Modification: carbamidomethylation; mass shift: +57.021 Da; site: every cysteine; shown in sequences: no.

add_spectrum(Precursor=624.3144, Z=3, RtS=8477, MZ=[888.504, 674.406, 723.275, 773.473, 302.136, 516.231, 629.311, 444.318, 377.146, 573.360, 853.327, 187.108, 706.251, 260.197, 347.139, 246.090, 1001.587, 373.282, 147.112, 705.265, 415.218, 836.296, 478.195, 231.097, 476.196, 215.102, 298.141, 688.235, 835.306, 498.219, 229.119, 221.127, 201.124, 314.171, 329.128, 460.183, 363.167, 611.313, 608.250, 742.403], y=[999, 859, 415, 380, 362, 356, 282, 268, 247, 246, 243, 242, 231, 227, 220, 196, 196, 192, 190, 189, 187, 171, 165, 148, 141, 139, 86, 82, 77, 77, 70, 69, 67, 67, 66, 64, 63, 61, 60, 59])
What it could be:
1. MNTFNDFIDVTEALIK (0.99)
PTMs: none
Elemental formula: C84H131N19O27S
Calculated monoisotopic mass: 1869.9183 Da
Precursor mass error: +1.7 ppm
Intensity explained: 81%
Bonds covered: 13 of 15
Protein match: Oligopeptidase B (B9G79_03490, A0A1Z3N5E9)
Taxon: Bdellovibrio bacteriovorus
Precursor neutral mass: 1869.921 Da
Fragment assignments: y(1) = 147.112, y(2) = 260.197, y(3) = 373.282, y(4) = 444.318, y(5) = 573.360, y(6) = 674.406, y(7) = 773.473, y(8) = 888.504, y(9) = 1001.587, b(2) = 246.090, b(3) = 347.139, b(5) = 608.250, b(6) = 723.275, b(3)-H2O = 329.128, b(4)-H2O = 476.196, b(6)-H2O = 705.265, b(6)-NH3 = 706.251, DV-CO internal = 187.108, VT internal = 201.124, DV internal = 215.102, ID internal = 229.119, TE internal = 231.097, TEA internal = 302.136, EAL internal = 314.171, NTF internal = 363.167, FND internal = 377.146, TEAL internal = 415.218, TFND internal = 478.195

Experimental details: Sample conditions: organism: Bdellovibrio bacteriovorus; material: cells; extract: whole cell extract; method: Q Exactive, HCD, 120 min gradient. Proteolysis was carried out with trypsin. The fragments were produced by HCD.